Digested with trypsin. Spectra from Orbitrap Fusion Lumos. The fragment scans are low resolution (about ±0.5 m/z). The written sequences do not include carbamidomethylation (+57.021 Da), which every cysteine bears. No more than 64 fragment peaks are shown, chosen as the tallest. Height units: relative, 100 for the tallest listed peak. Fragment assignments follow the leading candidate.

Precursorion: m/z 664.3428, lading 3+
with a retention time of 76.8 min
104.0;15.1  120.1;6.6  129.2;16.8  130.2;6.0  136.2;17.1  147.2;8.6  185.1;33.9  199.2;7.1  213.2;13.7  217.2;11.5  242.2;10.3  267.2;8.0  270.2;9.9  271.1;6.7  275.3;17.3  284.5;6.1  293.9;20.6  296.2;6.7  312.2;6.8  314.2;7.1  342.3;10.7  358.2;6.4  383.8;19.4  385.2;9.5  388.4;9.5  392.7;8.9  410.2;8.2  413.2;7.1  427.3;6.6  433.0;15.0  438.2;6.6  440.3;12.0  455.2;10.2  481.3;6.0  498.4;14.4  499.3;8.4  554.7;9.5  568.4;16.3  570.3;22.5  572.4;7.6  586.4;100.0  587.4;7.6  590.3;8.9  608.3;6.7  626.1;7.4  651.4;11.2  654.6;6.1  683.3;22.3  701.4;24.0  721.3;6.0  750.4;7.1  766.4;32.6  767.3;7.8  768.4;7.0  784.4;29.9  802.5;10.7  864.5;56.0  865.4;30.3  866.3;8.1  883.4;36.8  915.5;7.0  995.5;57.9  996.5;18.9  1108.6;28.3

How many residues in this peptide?
Peptide length = 18 residues.

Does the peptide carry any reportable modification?
Negative.

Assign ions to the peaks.
Imm-M	104.0
Imm-Y	136.2
y1	147.2
a2	185.1
b2	213.2
b3	270.2
y2	275.3
y5²⁺	293.9
b7²⁺ or y6-H2O²⁺	342.3
b4	385.2
y3	388.4
b8²⁺	392.7
b5-H2O	481.3
y8²⁺ or y13³⁺	498.4
y5-H2O	568.4
b6	570.3
y5	586.4
y5 isotope	587.4
y17³⁺	626.1
b7	683.3
y6	701.4
b8-H2O	766.4
b8	784.4
b15²⁺	802.5
y7	864.5
y7 isotope	865.4
b9	883.4
y8	995.5
y9	1108.6

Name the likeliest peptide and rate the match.
  DPGDNALTVIMYDPTIKK | 0.95

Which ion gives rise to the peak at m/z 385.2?
m/z 385.2 is labelled b4, which refers to the first 4 residues (DPGD), charge 1+.

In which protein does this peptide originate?
Uncharacterized protein (SPN3US_0182, G5DES5), residues 110 to 127.